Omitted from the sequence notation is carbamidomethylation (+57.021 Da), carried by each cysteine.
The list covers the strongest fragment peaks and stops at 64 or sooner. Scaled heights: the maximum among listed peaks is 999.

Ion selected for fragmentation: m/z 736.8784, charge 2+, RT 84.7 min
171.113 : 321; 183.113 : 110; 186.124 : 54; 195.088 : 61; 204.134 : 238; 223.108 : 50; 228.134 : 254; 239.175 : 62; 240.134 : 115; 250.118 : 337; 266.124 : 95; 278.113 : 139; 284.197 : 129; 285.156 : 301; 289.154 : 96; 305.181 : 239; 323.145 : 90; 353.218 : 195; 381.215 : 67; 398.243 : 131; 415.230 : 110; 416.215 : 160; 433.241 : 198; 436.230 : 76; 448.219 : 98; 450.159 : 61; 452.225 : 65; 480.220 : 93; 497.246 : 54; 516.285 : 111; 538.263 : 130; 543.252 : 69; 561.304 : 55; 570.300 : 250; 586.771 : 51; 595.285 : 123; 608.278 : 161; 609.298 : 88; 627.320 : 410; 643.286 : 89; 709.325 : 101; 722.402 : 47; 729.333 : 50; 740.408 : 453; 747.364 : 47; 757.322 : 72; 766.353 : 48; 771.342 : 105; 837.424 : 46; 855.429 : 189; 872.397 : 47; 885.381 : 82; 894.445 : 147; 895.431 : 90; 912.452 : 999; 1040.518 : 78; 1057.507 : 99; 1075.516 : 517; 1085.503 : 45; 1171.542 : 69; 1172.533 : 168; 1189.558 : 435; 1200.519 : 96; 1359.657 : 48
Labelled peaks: 912.452 y_9 | 1075.516 y_10 | 740.408 y_7 | 1189.558 y_11 | 627.320 y_6 | 250.118 int(NY-CO) | 171.113 b_2 | 285.156 int(GIN) | 228.134 int(IN) | 570.300 y_5 | 305.181 y_3 | 204.134 y_2 | 433.241 y_4 | 855.429 y_8 | 1172.533 y_11-NH3 | 416.215 y_4-NH3 | 894.445 y_9-H2O | 278.113 int(NY) | 398.243 b_4 | 538.263 y_10++ | 284.197 b_3 | 595.285 y_11++ | 415.230 y_4-H2O | 1057.507 y_10-H2O | 448.219 y_9-NH3++ | 266.124 int(HQ) | 895.431 y_9-NH3 | 323.145 int(GHQ) | 1040.518 b_10 | 436.230 int(LGHQ) | 1171.542 y_11-H2O | 381.215 b_4-NH3 | 195.088 int(GH) | 450.159 int(NYGD) | 561.304 b_5 | 186.124 y_2-H2O | 586.771 y_11-NH3++ | 1359.657 y_13 | 722.402 y_7-H2O | 837.424 y_8-H2O
Leading candidate: LGINYGDLGHQTGK
Confidence: 99%
Lower-ranked matches: none found
Modified residues: none
Chemical formula: C64H101N19O21
Error: +0.2 ppm
Bond coverage: 12 of 13
Source protein: ABC transporter, periplasmic substrate-binding protein (Rmet_1211, Q1LP29)
Neutral mass: 1471.742 Da
Termini: one end was not made by the enzyme
Order taken from the database: G13-K14

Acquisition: The sample was sourced from Cupriavidus metallidurans CH34. The sample: medium: Tris-buffered mineral salt medium with sodium gluconate. Proteolysis: trypsin. Spectra were acquired by HCD fragmentation; the instrument was Orbitrap Exploris 480.